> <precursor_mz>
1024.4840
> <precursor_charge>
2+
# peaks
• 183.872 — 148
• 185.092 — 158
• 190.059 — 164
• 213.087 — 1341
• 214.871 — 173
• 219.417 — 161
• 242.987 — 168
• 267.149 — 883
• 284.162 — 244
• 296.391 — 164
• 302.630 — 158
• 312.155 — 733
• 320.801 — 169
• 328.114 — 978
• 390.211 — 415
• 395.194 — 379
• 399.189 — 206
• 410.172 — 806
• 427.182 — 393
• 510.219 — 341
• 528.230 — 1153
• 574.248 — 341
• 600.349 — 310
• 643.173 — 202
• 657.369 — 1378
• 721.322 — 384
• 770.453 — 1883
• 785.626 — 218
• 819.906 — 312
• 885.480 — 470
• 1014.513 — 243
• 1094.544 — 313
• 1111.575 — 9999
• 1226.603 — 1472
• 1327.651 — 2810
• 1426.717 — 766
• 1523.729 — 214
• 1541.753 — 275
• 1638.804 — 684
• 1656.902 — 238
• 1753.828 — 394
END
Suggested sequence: FFDPDVTDPEDIGPINTR, 99%
Chemical formula: C91H134N22O32
Calculated monoisotopic mass: 2046.9535 Da
Mass error: -0.0 ppm
Explained intensity: 89%
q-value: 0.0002
Protein: Ubiquitin carboxyl-terminal hydrolase 12 (UBP12, P39538)
Residues: 134-151
Precursor neutral mass: 2046.953 Da
Labelled peaks: {"390.211": "y_3", "600.349": "y_5", "657.369": "y_6", "770.453": "y_7", "885.480": "y_8", "1014.513": "y_9", "1111.575": "y_10", "1226.603": "y_11", "1327.651": "y_12", "1426.717": "y_13", "1541.753": "y_14", "1638.804": "y_15", "819.906": "y_15++", "1753.828": "y_16", "410.172": "b_3", "721.322": "b_6", "1094.544": "y_10-NH3", "1523.729": "y_14-H2O", "267.149": "a_2", "185.092": "int DP-CO", "213.087": "int DP", "312.155": "int PDV", "328.114": "int DPD", "427.182": "int DPDV", "528.230": "int PDVTD"}

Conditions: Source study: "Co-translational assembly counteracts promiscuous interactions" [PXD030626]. The sample is from Saccharomyces cerevisiae. Sample details: material: affinity pull-down eluate. The digestion used trypsin. Measurements were performed with Orbitrap Fusion Lumos as the instrument. Processing: isotope clusters collapsed and converted to charge 1; other peaks left as measured.